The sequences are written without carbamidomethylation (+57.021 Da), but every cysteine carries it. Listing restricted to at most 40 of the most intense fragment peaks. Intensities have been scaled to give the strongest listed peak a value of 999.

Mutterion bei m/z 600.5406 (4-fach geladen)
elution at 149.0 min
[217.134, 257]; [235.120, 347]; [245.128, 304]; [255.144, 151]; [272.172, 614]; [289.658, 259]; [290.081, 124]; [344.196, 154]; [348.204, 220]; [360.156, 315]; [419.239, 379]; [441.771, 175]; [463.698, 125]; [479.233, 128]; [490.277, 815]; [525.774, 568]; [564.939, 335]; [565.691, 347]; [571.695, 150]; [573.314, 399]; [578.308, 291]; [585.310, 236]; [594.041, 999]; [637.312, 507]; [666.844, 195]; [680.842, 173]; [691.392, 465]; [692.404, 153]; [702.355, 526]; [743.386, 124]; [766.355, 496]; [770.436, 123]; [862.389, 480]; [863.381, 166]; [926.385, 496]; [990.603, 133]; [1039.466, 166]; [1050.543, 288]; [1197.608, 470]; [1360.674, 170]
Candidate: PFVPHIPFDFYLCEM[Oxidation]AFPR
Confidence: 0.99
Elemental formula: C116H159N25O27S2
Theoretical neutral mass: 2398.1279 Da
Precursor error: +2.3 ppm
Protein match: Interleukin enhancer-binding factor 2 (ILF2, Q12905)
Residues: 25-43
Neutral mass: 2398.133 Da
Stretches of unproven order: P1-F2, P4-H5, P7-D9, P18-R19
Fragment annotation:
[217.134, 257] = a2; [235.120, 347] = internal PH; [245.128, 304] = b2; [255.144, 151] = y2-NH3; [272.172, 614] = y2; [289.658, 259] = b5²⁺; [290.081, 124] = internal CE; [344.196, 154] = b3; [348.204, 220] = internal PHI; [360.156, 315] = internal PFD; [419.239, 379] = y3; [441.771, 175] = none; [463.698, 125] = y7²⁺; [479.233, 128] = none; [490.277, 815] = y4; [525.774, 568] = b9²⁺; [564.939, 335] = none; [565.691, 347] = none; [571.695, 150] = none; [573.314, 399] = y5-CH4SO; [578.308, 291] = b5; [585.310, 236] = none; [594.041, 999] = none; [637.312, 507] = y5; [666.844, 195] = none; [680.842, 173] = b11²⁺; [691.392, 465] = b6; [692.404, 153] = none; [702.355, 526] = y6-CH4SO; [743.386, 124] = none; [766.355, 496] = y6; [770.436, 123] = b7-H2O; [862.389, 480] = y7-CH4SO; [863.381, 166] = none; [926.385, 496] = y7; [990.603, 133] = none; [1039.466, 166] = y8; [1050.543, 288] = b9; [1197.608, 470] = b10; [1360.674, 170] = b11

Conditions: Source organism: Homo sapiens. Sample conditions: run type: fraction series; material: cell lysate tryptic digest; method: 2D SCX-RP UHPLC-MS/MS, long gradients; fraction: SCX 500 mM salt step. Proteolytic enzyme: trypsin. The fragments were produced by HCD.